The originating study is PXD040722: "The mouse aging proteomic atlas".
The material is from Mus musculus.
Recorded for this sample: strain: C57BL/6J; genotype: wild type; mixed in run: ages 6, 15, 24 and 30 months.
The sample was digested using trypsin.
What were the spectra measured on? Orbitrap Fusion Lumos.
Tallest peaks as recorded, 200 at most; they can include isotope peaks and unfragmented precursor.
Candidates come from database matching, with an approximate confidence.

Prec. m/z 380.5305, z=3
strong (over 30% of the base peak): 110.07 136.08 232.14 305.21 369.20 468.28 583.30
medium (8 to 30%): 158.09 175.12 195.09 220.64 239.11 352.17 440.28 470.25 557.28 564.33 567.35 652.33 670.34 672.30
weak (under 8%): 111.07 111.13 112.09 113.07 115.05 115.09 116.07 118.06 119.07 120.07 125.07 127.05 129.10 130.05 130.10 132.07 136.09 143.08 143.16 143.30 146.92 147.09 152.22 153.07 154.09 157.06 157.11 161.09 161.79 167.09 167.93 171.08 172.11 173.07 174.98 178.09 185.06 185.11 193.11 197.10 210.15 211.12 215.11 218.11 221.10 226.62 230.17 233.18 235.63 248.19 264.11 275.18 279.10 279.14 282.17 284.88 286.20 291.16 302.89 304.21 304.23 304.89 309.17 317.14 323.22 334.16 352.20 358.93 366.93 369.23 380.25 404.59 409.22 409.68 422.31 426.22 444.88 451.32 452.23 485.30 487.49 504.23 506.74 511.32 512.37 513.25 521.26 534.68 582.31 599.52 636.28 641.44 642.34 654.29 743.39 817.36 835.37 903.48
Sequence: [TMTpro]-YDSTHGR (confidence 99%)
Modifications: a TMTpro tag on the N-terminus
Calculated mass: 1138.5692 Da
Explained intensity: 71%
Bond coverage: 6 of 6
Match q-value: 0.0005
Protein match: Glyceraldehyde-3-phosphate dehydrogenase, testis-specific (Gapdhs, Q64467)
Protein positions: 152-158
Species: Mus musculus
Order not fixed by the main ion series: none
Fragment matches: y3 = 369.20; y2 = 232.14; imm. H = 110.07; b2 = 583.30; imm. Y = 136.08; b1 = 468.28; intact tag = 305.21; y1 = 175.12; y6 = 672.30; a1 = 440.28; y5 = 557.28; internal HG = 195.09; y4 = 470.25; y3-NH3 = 352.17; b3 = 670.34; internal TH = 239.11; y1-NH3 = 158.09; b3-H2O = 652.33; y4²⁺ = 235.63; y2-NH3 = 215.11; y5²⁺ = 279.14; a3 = 642.34; y6-H2O = 654.29; internal HG-CO = 167.09; internal TH-CO = 211.12; imm. R-NH3 = 112.09; internal TH-H2O = 221.10; y4-H2O²⁺ = 226.62; y1-H2O = 157.11; y4-H2O = 452.23; imm. H iso1 = 111.07